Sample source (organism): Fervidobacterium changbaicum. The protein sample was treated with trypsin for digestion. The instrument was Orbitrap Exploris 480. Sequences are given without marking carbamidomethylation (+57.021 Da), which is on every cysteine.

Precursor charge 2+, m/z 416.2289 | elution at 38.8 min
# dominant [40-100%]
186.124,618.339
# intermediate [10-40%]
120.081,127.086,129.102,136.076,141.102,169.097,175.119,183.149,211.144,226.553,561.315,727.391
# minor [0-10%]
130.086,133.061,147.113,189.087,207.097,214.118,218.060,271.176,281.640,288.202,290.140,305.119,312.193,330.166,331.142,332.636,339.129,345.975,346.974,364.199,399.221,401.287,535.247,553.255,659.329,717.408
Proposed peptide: NVGCLLR (almost certain)
Modifications: only the fixed ones; Molecular formula: C34H62N12O10S; Theoretical neutral mass: 830.4433 Da; Precursor error: -0.0 ppm; Matched intensity: 51%; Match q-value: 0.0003; Source protein: Elongation factor Tu (tuf, A0ABX5QRM1); Location: 279-285; Taxon: Fervidobacterium changbaicum; Observed mass: 830.443 Da; Peptide ends: one end was not made by the enzyme
Annotated peaks: 175.12 y1 +R; 288.20 y2 +L; 401.29 y3 +L; 561.32 y4 +C; 618.34 y5 +G; 717.41 y6 +V; 214.12 b2 +NV; 271.18 y2-NH3; 186.12 a2; 218.06 internal-GC; 331.14 internal-GCL